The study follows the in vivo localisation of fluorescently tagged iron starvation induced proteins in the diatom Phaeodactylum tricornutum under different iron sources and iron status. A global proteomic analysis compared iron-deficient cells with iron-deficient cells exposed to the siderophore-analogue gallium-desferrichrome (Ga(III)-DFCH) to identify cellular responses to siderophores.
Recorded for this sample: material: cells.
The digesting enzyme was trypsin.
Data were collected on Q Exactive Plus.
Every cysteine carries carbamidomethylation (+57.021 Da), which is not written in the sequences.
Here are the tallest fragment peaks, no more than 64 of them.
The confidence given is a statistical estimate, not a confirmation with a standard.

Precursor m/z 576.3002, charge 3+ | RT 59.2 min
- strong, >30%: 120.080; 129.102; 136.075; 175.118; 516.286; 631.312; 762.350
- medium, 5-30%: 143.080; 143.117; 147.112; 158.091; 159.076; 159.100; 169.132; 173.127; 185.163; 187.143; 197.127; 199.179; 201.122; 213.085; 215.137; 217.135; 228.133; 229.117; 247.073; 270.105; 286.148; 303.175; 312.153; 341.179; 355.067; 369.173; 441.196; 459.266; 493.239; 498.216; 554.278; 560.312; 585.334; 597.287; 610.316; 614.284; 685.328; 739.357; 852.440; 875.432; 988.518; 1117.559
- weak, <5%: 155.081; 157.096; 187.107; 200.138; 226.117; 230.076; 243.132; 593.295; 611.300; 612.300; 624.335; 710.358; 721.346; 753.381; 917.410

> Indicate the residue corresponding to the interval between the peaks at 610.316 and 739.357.
Peak-to-peak difference 129.041; matches glutamate (E), residue mass 129.043.

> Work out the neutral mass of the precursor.
Subtract 1.00728 from the m/z and multiply the result by 3: 1725.879 Da.

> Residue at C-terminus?
Residue: arginine (R).

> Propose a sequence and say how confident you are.
AAVGPDVEIIMDGGVQR
Confidence: confident

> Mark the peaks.
516.286 [y5] | 762.350 [y7] | 631.312 [y6] | 175.118 [y1] | 129.102 [internal VG-CO] | 875.432 [y8] | 739.357 [b8] | 270.105 [internal GPD] | 201.122 [internal VE-CO] | 213.085 [internal PD] | 369.173 [internal VGPD] | 143.080 [b2] | 286.148 [y2-NH3] | 441.196 [internal PDVE] | 459.266 [y4] | 988.518 [y9] | 229.117 [internal VE] | 215.137 [internal EI-CO] | 610.316 [b7] | 852.440 [b9] | 303.175 [y2] | 614.284 [y6-NH3] | 1117.559 [y10] | 312.153 [internal PDV] | 158.091 [y1-NH3] | 554.278 [internal PDVEI] | 247.073 [internal MD] | 228.133 [internal VQ] | 493.239 [b6-H2O] | 155.081 [internal GP] | 157.096 [internal VG] | 230.076 [internal DGG] | 243.132 [internal EI] | 721.346 [b8-H2O] | 200.138 [internal VQ-CO]